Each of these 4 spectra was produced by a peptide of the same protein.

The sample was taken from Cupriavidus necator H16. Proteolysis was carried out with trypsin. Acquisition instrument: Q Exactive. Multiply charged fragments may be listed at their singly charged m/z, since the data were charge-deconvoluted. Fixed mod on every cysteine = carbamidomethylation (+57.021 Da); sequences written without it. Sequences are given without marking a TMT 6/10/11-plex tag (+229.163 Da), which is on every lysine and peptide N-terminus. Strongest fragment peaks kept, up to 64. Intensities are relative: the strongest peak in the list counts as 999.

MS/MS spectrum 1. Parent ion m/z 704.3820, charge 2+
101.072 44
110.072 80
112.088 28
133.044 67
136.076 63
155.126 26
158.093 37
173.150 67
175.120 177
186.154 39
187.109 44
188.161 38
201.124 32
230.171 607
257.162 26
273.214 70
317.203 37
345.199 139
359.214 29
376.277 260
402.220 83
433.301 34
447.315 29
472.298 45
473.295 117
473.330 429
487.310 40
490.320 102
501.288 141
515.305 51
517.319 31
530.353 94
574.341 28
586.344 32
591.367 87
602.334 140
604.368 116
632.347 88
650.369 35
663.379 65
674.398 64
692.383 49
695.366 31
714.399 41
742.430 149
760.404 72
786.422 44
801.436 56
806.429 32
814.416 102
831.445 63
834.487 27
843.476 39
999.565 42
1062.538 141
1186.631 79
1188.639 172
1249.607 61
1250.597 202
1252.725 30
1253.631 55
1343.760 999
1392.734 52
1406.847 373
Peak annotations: 230.17 whole tag, 317.20 a1, 345.20 b1, 376.28 y1, 402.22 b2, 447.32 y2, 473.30 a3, 501.29 b3, 530.35 y3-CH4SO, 574.34 a4, 602.33 b4, 742.43 y5-CH4SO, 786.42 a6, 806.43 y5, 814.42 b6, 843.48 y6-CH4SO, 999.57 y8-CH4SO
Possible sequences: {"DGVTPDM[Oxidation]AK": "firm, 99%"}

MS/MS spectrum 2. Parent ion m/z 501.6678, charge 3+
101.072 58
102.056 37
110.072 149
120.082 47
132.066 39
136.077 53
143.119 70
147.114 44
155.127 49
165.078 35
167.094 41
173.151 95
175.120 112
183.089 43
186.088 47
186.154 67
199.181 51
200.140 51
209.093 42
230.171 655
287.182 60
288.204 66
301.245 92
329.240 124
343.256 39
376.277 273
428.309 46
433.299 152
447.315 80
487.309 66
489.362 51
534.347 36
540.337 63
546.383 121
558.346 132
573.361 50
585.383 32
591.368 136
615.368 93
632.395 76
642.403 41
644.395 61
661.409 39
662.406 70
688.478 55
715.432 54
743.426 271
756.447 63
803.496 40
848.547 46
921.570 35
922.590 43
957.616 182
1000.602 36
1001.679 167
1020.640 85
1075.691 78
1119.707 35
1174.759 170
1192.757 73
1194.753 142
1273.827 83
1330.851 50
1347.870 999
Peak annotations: 230.17 whole tag, 301.25 a1, 329.24 b1, 376.28 y1, 428.31 b2, 447.32 y2, 546.38 y3, 661.41 y4, 957.62 b5, 1075.69 y6, 1174.76 y7
Possible sequences: {"VVGKDVAK": "firm, 99%"}

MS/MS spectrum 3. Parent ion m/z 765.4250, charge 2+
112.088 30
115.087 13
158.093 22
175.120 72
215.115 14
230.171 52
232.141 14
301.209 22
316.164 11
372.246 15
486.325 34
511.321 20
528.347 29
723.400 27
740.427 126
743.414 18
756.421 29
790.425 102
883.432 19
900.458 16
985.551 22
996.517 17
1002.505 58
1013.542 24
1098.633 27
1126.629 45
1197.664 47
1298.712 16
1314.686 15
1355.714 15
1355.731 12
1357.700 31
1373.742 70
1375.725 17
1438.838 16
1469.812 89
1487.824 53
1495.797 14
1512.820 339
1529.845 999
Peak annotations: 112.09 immonium R-NH3, 158.09 y1-NH3, 175.12 y1, 215.12 y2-NH3, 230.17 whole tag, 232.14 y2, 301.21 b1, 316.16 y3-NH3, 372.25 b2, 511.32 b3-NH3, 528.35 b3, 723.40 b5-NH3, 740.43 b5, 756.42 precursor-H2O^2+, 790.43 y7, 883.43 b6-NH3, 900.46 b6, 985.55 a7, 996.52 b7-NH3, 1002.51 y9, 1013.54 b7, 1098.63 a8, 1126.63 b8, 1197.66 b9, 1298.71 b10, 1355.73 b11, 1529.85 precursor
Possible sequences: {"AARPDCIIATGR": "firm, 99%"}

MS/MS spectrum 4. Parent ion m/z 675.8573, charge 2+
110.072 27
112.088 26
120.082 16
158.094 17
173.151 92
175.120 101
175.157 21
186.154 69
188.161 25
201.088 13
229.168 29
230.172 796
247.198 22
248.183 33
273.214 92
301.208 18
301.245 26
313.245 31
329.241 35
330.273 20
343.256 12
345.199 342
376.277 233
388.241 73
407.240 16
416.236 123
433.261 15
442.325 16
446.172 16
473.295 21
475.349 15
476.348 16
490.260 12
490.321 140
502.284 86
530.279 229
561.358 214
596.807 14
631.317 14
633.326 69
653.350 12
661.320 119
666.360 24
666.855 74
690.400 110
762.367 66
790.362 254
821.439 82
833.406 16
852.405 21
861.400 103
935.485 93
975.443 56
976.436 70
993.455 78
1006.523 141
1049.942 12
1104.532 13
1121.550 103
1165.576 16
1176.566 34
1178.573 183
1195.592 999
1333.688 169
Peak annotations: 201.09 int EA, 230.17 whole tag, 345.20 b1, 376.28 y1, 388.24 a2, 416.24 b2, 446.17 int ANME, 473.30 y2-NH3, 490.32 y2, 502.28 a3, 530.28 b3, 561.36 y3, 633.33 a4, 661.32 b4, 666.86 precursor-H2O^2+, 690.40 y4, 762.37 a5, 790.36 b5, 821.44 y5, 833.41 a6, 861.40 b6, 935.49 y6, 975.44 b7, 1006.52 y7
Possible sequences: {"DANMEANK": "firm, 99%"}

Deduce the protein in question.
Malic enzyme (NADP) (maeB, Q0KCX7).

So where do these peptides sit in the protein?
VVGKDVAK (196-203), DANMEANK (246-253), AARPDCIIATGR (315-326), DGVTPDMAK (536-544).

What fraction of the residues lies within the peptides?
Coverage = 37/773 residues = 5%.